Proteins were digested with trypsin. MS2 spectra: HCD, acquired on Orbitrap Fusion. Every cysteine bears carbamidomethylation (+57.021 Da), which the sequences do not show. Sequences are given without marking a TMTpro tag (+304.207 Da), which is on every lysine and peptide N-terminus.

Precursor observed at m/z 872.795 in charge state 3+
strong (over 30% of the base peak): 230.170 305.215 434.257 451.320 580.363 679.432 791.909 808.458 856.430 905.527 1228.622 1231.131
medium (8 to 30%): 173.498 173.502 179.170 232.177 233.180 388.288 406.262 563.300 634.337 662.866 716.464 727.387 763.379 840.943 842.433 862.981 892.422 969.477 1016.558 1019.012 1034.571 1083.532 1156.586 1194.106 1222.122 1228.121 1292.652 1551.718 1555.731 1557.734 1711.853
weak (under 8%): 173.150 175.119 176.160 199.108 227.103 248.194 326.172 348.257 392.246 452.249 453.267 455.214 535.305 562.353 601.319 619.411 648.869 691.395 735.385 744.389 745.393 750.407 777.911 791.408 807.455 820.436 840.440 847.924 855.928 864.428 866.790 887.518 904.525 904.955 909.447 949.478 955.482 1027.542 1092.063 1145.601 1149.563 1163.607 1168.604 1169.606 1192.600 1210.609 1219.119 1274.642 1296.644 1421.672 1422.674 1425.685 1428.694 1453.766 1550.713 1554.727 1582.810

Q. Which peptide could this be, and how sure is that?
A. EEAEEKEEEPEVEK
Confidence: confident
Next best: nothing close

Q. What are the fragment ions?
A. 199.108 -> internal EP-CO, 227.103 -> internal EP, 305.215 -> cleaved tag, 326.172 -> internal PEV, 406.262 -> a1, 434.257 -> b1, 451.320 -> y1, 453.267 -> y5++, 455.214 -> internal EPEV, 535.305 -> a2, 562.353 -> y2-H2O, 563.300 -> b2, 580.363 -> y2, 634.337 -> b3, 662.866 -> b6++, 679.432 -> y3, 691.395 -> internal EEK, 727.387 -> b7++, 735.385 -> a4, 763.379 -> b4, 791.909 -> b8++, 820.436 -> internal EEKE, 847.924 -> b9-NH3++, 856.430 -> b9++, 862.981 -> y9++, 864.428 -> a5, 866.790 -> precursor-H2O+++, 887.518 -> y5-H2O, 892.422 -> b5, 904.955 -> b10++, 905.527 -> y5, 969.477 -> b11++, 1016.558 -> y6-H2O, 1019.012 -> b12++, 1027.542 -> y12++, 1034.571 -> y6, 1083.532 -> b13++, 1092.063 -> y13++, 1145.601 -> y7-H2O, 1163.607 -> y7, 1274.642 -> y8-H2O, 1292.652 -> y8, 1453.766 -> b7, 1582.810 -> b8, 1711.853 -> b9